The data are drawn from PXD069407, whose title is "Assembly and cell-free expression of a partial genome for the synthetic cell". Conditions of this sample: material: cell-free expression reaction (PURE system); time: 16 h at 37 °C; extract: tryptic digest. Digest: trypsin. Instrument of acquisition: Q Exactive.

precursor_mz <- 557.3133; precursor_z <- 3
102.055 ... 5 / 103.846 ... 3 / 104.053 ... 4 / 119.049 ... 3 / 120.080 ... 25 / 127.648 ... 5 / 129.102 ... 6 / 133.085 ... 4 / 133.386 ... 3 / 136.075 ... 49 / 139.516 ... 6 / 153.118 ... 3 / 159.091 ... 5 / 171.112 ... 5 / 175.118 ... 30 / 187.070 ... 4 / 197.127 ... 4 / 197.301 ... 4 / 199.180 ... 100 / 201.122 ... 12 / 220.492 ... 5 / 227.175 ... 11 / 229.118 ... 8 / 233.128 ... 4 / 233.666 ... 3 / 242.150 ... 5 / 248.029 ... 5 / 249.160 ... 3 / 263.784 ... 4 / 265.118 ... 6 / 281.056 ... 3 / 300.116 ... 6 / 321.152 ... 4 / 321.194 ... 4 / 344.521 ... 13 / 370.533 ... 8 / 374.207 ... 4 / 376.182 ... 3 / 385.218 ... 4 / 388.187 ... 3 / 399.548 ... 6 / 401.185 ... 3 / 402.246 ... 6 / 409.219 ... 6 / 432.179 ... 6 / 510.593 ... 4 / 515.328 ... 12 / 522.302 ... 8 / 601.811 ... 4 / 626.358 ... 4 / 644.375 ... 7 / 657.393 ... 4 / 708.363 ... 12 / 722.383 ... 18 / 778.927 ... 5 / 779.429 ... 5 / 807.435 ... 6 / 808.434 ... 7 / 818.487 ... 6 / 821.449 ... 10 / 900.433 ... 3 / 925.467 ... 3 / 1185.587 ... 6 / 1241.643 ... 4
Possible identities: unidentified
Precursor neutral mass: 1668.918 Da